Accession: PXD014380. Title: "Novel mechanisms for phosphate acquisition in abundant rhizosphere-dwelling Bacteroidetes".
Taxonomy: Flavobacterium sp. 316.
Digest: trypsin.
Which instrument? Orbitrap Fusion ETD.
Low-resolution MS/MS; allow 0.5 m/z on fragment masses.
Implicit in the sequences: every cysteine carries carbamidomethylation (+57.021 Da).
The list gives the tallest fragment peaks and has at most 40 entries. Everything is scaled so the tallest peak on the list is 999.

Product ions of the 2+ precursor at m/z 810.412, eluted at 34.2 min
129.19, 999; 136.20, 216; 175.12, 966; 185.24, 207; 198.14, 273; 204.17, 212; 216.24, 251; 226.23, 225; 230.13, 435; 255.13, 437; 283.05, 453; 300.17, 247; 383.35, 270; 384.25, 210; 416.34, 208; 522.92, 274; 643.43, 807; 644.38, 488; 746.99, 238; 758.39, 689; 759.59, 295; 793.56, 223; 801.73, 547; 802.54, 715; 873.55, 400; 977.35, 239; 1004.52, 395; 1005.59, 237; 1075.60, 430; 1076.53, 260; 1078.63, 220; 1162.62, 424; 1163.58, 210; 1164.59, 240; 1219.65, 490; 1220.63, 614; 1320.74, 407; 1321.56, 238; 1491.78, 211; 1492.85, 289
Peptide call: KGNTGAAM[Oxidation]DDLNKLR
Confidence in the match: 99%
Modifications: oxidation on M8; Elemental formula: C65H114N22O24S; Calculated mass: 1618.8097 Da; Bond coverage: 9 of 14; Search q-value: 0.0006; Precursor neutral mass: 1618.809 Da; Order taken from the database: G2-N3, A6-M8, L11-N12, K13-L14
Annotation: [(175.12, "y1"), (300.17, "b3"), (383.35, "b4-18"), (416.34, "y3"), (643.43, "y5"), (758.39, "y6"), (801.73, "p-18(2+)"), (873.55, "y7"), (977.35, "b10"), (1162.62, "y10"), (1163.58, "y10 isotope"), (1219.65, "y11"), (1320.74, "y12"), (1321.56, "y12 isotope"), (1491.78, "y14")]